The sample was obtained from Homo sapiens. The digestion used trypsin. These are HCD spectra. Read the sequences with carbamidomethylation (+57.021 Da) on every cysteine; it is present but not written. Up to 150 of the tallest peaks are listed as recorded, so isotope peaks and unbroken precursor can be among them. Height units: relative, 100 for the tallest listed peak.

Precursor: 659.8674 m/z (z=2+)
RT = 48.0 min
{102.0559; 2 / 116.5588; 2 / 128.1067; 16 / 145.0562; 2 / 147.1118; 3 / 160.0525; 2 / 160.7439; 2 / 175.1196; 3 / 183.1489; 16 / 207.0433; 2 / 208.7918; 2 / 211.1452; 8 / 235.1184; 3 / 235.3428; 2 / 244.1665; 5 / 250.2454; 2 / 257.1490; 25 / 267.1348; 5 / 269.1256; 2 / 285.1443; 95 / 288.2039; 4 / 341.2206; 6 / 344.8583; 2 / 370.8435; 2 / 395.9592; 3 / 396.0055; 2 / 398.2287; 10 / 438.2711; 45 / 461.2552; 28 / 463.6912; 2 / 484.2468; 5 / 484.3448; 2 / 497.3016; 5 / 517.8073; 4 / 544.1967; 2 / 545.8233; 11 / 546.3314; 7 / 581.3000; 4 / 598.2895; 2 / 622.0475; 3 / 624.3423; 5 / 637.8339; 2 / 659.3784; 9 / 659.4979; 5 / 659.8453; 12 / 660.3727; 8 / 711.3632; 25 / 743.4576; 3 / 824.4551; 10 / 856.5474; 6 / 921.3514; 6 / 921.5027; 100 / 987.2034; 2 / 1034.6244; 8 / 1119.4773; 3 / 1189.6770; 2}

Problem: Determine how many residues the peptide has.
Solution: 12 amino acid residues.

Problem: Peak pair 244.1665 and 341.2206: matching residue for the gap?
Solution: Subtraction gives 97.0541, which matches the residue mass of proline (P) (97.0528).

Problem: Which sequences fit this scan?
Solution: (ac)-LEIPISGEPPPK [0.99]

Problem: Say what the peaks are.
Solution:
| m/z | ion |
|---|---|
| 102.0559 | imm(E) |
| 128.1067 | a1 |
| 147.1118 | y1 |
| 183.1489 | IP-CO internal |
| 211.1452 | IP internal |
| 244.1665 | y2 |
| 257.1490 | a2 |
| 267.1348 | b2-H2O |
| 285.1443 | b2 |
| 341.2206 | y3 |
| 398.2287 | b3 |
| 438.2711 | y4 |
| 461.2552 | y9^2 |
| 517.8073 | y10^2 |
| 624.3423 | y6 |
| 711.3632 | y7 |
| 824.4551 | y8 |
| 921.5027 | y9 |